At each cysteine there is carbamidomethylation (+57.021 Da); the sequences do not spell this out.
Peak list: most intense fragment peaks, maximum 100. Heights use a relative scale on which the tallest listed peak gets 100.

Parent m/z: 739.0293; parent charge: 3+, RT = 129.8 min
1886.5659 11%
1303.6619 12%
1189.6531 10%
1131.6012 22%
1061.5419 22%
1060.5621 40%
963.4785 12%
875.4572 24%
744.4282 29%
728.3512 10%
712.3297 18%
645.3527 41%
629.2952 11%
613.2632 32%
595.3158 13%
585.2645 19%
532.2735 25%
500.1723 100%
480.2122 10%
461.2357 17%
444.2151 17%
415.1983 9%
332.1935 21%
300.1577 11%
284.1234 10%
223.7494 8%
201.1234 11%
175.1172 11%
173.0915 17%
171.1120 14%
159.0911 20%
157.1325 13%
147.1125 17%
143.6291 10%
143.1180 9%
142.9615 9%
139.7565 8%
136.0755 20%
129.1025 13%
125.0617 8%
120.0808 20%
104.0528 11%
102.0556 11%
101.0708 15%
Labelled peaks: {"147.11": "y(1)", "332.19": "y(4)", "461.24": "y(5)", "532.27": "y(6)", "645.35": "y(7)", "744.43": "y(8)", "875.46": "y(9)", "1060.56": "y(11)", "1131.60": "y(12)", "1303.66": "y(14)", "500.17": "b(4)", "613.26": "b(5)", "712.33": "b(6)", "129.10": "y(1)-H2O", "201.12": "y(2)-NH3", "444.22": "y(5)-NH3", "585.26": "a(5)", "143.12": "int. VA-CO", "171.11": "int. VA", "173.09": "int. TA", "300.16": "int. VAE", "415.20": "int. WDI", "101.07": "Imm-Q", "102.06": "Imm-E", "104.05": "Imm-M", "159.09": "Imm-W"}
Candidate: [-17.0265]-QSWDIVAETAAGQMVLAEGGAK
Confidence: 99%
Modified residues: cyclisation to pyroglutamate on the N-terminus
Calculated monoisotopic mass: 2214.0627 Da
Error: +1.5 ppm
Observed mass: 2214.066 Da

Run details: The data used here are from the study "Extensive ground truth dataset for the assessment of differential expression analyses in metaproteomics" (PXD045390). enzyme=trypsin. Instrument: Orbitrap Exploris 480, HCD.